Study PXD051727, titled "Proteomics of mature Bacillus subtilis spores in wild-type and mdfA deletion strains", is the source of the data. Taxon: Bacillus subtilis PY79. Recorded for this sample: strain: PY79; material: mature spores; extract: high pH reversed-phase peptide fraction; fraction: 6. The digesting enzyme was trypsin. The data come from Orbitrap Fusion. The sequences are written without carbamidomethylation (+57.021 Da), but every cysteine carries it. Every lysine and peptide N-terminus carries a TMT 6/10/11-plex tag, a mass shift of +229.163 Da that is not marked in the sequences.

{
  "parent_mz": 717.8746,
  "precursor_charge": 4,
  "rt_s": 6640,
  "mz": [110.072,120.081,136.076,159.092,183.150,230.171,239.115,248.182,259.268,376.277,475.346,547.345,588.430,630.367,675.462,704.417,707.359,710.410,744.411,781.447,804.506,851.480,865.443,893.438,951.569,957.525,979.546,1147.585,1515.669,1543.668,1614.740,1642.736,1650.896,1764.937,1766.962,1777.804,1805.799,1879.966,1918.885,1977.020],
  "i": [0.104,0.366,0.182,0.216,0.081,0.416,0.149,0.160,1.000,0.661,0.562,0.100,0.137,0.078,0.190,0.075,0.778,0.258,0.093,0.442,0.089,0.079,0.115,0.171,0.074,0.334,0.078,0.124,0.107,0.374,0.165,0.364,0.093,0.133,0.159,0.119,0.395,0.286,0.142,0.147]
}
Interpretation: none found
Neutral mass: 2867.469 Da